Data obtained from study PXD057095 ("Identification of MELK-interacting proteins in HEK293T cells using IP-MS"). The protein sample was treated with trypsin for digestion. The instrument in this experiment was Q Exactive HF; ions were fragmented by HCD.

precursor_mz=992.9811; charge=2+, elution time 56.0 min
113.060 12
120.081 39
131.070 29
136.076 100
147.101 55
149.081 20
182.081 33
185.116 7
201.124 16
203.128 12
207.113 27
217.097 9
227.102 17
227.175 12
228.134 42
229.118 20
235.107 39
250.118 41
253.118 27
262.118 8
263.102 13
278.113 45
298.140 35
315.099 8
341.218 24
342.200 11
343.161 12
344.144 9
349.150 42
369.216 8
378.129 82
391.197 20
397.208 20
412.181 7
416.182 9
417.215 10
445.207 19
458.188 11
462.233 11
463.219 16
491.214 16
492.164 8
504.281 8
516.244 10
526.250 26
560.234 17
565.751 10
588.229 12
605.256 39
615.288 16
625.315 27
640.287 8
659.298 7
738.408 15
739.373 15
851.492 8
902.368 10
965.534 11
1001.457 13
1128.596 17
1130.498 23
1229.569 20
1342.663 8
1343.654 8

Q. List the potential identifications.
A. FDDLNPEAVEVLLNYAY
Est. probability: 0.99

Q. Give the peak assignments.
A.
- immonium Y, 136.08
- b3, 378.13
- internal NYA, 349.15
- a2, 235.11
- b5, 605.26
- immonium F, 120.08
- internal PEA, 298.14
- y1, 182.08
- y2, 253.12
- internal PEAVEV, 625.32
- internal PEAVE, 526.25
- internal LLN, 341.22
- b10, 1130.50
- b11, 1229.57
- internal LNY, 391.20
- internal PEAV, 397.21
- a4, 463.22
- b4, 491.21
- y6-NH3, 739.37
- b2, 263.10
- b9, 1001.46
- b5-NH3, 588.23
- internal DLN, 343.16
- internal EVL, 342.20
- internal DDLN, 458.19
- internal LNYA, 462.23
- y3, 416.18
- internal DDL, 344.14
- internal LLNY, 504.28
- b12, 1342.66
- internal NPEA, 412.18

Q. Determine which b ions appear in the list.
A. b2, b3, b4, b5, b9, b10, b11 and b12.